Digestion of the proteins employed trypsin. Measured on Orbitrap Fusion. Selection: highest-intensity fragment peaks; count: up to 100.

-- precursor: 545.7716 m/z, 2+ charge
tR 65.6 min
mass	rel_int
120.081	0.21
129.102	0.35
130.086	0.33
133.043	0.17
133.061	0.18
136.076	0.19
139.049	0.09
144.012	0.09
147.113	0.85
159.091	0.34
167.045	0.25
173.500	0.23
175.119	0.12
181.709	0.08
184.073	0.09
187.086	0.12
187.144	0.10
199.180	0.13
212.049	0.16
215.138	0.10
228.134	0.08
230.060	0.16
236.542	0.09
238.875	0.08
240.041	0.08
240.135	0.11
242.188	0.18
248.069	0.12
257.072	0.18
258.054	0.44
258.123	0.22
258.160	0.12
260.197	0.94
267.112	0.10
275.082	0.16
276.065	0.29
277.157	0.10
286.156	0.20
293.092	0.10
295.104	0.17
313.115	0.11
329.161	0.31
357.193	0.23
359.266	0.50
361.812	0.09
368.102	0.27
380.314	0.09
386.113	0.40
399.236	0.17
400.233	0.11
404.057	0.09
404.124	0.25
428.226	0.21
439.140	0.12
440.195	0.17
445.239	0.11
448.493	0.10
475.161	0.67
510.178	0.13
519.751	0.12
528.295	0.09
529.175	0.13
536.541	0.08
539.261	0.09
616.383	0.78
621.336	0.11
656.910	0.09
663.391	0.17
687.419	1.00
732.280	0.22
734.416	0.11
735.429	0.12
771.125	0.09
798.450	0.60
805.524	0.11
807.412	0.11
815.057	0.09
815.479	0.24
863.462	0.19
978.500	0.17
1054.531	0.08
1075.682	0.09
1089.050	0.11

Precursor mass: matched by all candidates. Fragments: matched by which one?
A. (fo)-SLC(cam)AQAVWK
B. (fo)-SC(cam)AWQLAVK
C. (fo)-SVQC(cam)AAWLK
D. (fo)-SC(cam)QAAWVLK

Answer: D

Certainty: 90%
Explained peaks: 129.102 y(1)-H2O, 130.086 y(1)-NH3, 133.043 immonium C(cam), 147.113 y(1), 159.091 immonium W, 242.188 y(2)-H2O, 248.069 a(2), 258.054 b(2)-H2O, 258.123 internal AW, 258.160 internal WV-CO, 260.197 y(2), 276.065 b(2), 286.156 internal WV, 329.161 internal AAW, 357.193 internal AWV, 359.266 y(3), 386.113 b(3)-H2O, 399.236 internal WVL, 404.124 b(3), 475.161 b(4), 529.175 b(5)-NH3, 616.383 y(5), 687.419 y(6), 732.280 b(6), 798.450 y(7)-NH3, 815.479 y(7)